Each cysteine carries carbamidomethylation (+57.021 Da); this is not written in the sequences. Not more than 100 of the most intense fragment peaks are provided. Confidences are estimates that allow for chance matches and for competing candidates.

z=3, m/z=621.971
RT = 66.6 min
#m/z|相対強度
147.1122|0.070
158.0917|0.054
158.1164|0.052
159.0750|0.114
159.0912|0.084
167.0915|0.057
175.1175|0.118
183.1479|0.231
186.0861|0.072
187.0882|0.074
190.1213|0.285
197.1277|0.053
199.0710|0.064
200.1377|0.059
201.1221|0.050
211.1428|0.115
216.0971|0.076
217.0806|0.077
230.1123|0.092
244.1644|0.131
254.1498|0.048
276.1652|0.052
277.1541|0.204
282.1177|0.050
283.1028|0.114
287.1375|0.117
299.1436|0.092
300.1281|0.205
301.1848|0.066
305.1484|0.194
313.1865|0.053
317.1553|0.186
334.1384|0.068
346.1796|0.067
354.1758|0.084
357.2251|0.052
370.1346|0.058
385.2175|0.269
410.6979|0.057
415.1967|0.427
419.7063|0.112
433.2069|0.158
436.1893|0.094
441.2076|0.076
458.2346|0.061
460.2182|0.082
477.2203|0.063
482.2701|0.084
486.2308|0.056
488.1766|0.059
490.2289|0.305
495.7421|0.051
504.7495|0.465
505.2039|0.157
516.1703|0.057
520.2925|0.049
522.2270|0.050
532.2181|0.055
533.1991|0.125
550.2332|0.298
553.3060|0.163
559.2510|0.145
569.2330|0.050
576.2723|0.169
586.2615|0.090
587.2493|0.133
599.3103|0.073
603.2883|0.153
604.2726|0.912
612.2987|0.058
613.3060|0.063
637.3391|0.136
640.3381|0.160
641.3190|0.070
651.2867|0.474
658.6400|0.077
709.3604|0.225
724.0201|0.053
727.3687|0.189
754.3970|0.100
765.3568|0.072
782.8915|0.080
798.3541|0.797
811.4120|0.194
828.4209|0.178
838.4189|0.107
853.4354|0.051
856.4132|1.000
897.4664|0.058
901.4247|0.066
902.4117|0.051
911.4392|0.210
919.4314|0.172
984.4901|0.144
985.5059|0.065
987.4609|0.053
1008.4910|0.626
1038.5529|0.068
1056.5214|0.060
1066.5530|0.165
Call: RLDPASSEPLFTNCTR, very high
Modifications: only the fixed ones | Explained intensity: 53% | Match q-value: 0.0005 | Taxon: Arabidopsis thaliana | Neutral mass: 1862.891 Da | Order not fixed by the main ion series: R1-D3
Ion assignments:
- 158.0917: y1-17
- 159.0750: internal-AS
- 175.1175: y1
- 183.1479: internal-PL-28
- 199.0710: internal-SE-18
- 211.1428: internal-PL
- 216.0971: internal-TN
- 217.0806: internal-SE
- 276.1652: y2
- 277.1541: b5(2+)
- 357.2251: a3
- 385.2175: b3
- 419.7063: b8-18(2+)
- 436.1893: y3
- 482.2701: b4
- 495.7421: y8-18(2+)
- 504.7495: y8(2+)
- 532.2181: y4-18
- 550.2332: y4
- 553.3060: b5
- 604.2726: y10-17(2+)
- 640.3381: b6
- 651.2867: y5
- 709.3604: b7-18
- 727.3687: b7
- 798.3541: y6
- 828.4209: a8
- 856.4132: b8
- 911.4392: y7
- 1008.4910: y8
- 1038.5529: a10
- 1066.5530: b10

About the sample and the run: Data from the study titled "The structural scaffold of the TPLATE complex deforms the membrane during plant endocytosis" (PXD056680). Organism of origin: Arabidopsis thaliana. The protein sample was treated with trypsin for digestion.